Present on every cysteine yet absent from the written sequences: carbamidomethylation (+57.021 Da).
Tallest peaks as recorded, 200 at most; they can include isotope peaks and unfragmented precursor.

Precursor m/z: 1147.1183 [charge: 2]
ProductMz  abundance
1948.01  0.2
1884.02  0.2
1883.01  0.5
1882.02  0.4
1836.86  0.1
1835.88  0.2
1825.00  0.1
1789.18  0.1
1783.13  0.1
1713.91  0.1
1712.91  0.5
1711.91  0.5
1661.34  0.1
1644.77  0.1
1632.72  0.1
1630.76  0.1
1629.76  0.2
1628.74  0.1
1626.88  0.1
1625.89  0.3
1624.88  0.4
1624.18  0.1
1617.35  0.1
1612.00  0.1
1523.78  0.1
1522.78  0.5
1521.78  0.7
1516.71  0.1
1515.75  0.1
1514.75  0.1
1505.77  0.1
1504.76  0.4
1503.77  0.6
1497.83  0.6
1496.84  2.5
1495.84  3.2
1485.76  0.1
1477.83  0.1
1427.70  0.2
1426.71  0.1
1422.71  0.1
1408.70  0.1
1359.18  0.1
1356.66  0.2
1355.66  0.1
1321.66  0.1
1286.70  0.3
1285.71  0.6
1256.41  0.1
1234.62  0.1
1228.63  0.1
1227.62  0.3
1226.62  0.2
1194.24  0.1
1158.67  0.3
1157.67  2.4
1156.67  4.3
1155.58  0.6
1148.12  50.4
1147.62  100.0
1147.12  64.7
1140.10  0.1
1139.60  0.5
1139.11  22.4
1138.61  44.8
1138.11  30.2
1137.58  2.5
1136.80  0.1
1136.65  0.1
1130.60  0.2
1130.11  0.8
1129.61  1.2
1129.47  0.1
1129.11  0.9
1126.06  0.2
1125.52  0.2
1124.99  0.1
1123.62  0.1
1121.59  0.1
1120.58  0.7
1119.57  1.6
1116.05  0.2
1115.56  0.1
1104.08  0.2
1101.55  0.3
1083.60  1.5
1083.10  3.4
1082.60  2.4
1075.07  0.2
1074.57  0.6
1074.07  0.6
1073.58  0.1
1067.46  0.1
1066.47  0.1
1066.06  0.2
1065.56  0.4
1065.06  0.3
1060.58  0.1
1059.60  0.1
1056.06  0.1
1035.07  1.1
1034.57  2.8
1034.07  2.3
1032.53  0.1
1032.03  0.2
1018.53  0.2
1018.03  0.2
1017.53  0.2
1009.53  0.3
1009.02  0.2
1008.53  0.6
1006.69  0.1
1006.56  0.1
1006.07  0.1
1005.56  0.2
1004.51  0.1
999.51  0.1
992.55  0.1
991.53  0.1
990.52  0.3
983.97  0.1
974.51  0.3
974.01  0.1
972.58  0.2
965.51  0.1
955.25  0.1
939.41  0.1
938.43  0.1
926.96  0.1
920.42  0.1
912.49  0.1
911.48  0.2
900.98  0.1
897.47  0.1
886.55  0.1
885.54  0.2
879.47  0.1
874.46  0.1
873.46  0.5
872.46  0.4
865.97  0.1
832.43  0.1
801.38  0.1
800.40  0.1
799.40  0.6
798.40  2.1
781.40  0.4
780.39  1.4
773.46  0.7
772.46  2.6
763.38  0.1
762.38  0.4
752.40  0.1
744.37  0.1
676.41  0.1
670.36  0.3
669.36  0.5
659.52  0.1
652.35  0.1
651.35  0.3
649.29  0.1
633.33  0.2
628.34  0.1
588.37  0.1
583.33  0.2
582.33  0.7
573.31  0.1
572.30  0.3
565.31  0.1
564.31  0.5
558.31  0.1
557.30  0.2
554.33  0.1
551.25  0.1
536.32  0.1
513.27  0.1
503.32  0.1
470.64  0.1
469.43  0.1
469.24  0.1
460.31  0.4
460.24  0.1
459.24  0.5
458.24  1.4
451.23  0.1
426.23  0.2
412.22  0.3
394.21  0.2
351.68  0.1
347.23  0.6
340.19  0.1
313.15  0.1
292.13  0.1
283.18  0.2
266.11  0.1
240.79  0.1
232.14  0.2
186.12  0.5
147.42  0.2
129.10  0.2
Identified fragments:
y1-H2O: 129.10
internal-GK: 186.12
b3-H2O: 266.11
internal-PGK: 283.18
internal-PSQ: 313.15
internal-EPL: 340.19
y3: 347.23
b4-H2O: 394.21
b4: 412.22
internal-LPSQ: 426.23
b5-H2O: 451.23
y4: 460.31
b5: 469.24
internal-PSQLS: 513.27
a6: 554.33
b6-H2O: 564.31
b6-H2O 13C: 565.31
b6: 582.33
b6 13C: 583.33
y5: 588.37
b7-H2O: 651.35
b7-H2O 13C: 652.35
b7: 669.36
b7 13C: 670.36
b15-H2O++: 752.40
y7: 772.46
y7 13C: 773.46
b8-H2O: 780.39
b8-H2O 13C: 781.40
b8: 798.40
b8 13C: 799.40
b8 13C2: 800.40
y8: 885.54
y8 13C: 886.55
b19-NH3++: 965.51
y9: 972.58
b19++: 974.01
b10-H2O: 990.52
y19++: 1005.56
y19++ 13C: 1006.07
y19++ 13C2: 1006.56
b10: 1008.53
b20-NH3++: 1009.02
b10 13C: 1009.53
b20++: 1017.53
b20++ 13C: 1018.03
b20++ 13C2: 1018.53
y20++: 1034.07
y20++ 13C: 1034.57
y20++ 13C2: 1035.07
y10: 1059.60
b21-H2O++: 1065.06
b21-H2O++ 13C: 1065.56
b21-H2O++ 13C2: 1066.06
b21++: 1074.07
b21++ 13C: 1074.57
b21++ 13C2: 1075.07
y21++: 1082.60
y21++ 13C: 1083.10
y21++ 13C2: 1083.60
b11-H2O: 1119.57
b11-H2O 13C: 1120.58
b11-H2O 13C2: 1121.59
b11: 1137.58
precursor-H2O++: 1138.11
precursor-H2O++ 13C: 1138.61
precursor-H2O++ 13C2: 1139.11
precursor++: 1147.12
precursor++ 13C: 1147.62
precursor++ 13C2: 1148.12
y11: 1156.67
y11 13C: 1157.67
y11 13C2: 1158.67
b12: 1234.62
y12: 1285.71
y12 13C: 1286.70
b13: 1321.66
b14: 1408.70
y14-H2O: 1477.83
y14: 1495.84
y14 13C: 1496.84
y14 13C2: 1497.83
b15-H2O: 1503.77
b15-H2O 13C: 1504.76
b15-H2O 13C2: 1505.77
b15: 1521.78
b15 13C: 1522.78
b15 13C2: 1523.78
y15: 1624.88
y15 13C: 1625.89
y15 13C2: 1626.88
y16: 1711.91
y16 13C: 1712.91
y16 13C2: 1713.91
y17: 1825.00
y18: 1882.02
y18 13C: 1883.01
y18 13C2: 1884.02
What it could be:
1. EPGKGLSEPLEPSSLPSQLSIK (very strong, 99%)
Theoretical neutral mass: 2292.2213 Da; Precursor mass error: +0.3 ppm; Bonds covered: 19 of 21; Residues the ladder does not order: P9-L10, P16-S17
Likely co-fragmented peptide: SAYQTIDSAEAPADPFAVPEGR (2+), giving y2 232.14, y4 458.24, b5 551.25, y5 557.30, y8 872.46, b10 1066.47, y11 1155.58, y12 1226.62, y13 1355.66

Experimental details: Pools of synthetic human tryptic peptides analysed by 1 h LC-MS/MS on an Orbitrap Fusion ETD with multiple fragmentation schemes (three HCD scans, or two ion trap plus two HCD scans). Conditions of this sample: run type: standard. Dissociation method: HCD. Origin: chemical peptide synthesis.